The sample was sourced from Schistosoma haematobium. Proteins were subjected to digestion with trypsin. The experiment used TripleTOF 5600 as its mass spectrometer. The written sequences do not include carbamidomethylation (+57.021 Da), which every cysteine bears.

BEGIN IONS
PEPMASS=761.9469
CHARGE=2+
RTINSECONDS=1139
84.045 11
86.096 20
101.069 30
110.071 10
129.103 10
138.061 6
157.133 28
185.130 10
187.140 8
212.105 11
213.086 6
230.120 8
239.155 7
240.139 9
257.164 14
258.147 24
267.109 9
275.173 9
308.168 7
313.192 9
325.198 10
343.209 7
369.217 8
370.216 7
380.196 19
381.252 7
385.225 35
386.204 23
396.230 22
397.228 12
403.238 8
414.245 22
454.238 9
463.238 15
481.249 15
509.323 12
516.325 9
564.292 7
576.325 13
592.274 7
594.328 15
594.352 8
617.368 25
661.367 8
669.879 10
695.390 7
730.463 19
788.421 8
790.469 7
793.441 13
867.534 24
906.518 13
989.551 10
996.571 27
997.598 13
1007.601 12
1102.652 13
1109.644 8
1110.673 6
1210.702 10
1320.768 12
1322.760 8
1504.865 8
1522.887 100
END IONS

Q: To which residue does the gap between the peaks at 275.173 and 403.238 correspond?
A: That is a gap of 128.065, so it matches glutamine (Q) (residue mass 128.059).

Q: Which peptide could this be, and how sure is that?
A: {"AIQTIEHITIQQK": "99%"}

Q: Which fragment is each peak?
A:
275.173 y2
403.238 y3
516.325 y4
617.368 y5
730.463 y6
867.534 y7
996.571 y8
1109.644 y9
1210.702 y10
669.879 y11^2
185.130 b2
313.192 b3
414.245 b4
793.441 b7
397.228 b7^2
906.518 b8
1007.601 b9
129.103 y1-H2O
257.164 y2-H2O
258.147 y2-NH3
385.225 y3-H2O
386.204 y3-NH3
1320.768 y11-H2O
661.367 y11-NH3^2
396.230 b4-H2O
509.323 b5-H2O
989.551 b9-H2O
1102.652 b10-H2O
157.133 a2
1522.887 precursor
212.105 int. QT-H2O
230.120 int. QT
267.109 int. EH
325.198 int. IQT-H2O
343.209 int. IQT
370.216 int. IQQ
380.196 int. IEH
481.249 int. TIEH
84.045 imm. E-H2O
86.096 imm. L/I
110.071 imm. H

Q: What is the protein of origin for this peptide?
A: Ig-like domain-containing protein (MS3_00010303, A0A095C0B6), residues 1357 to 1369.

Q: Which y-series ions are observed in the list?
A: y2, y3, y4, y5, y6, y7, y8, y9, y10 and y11.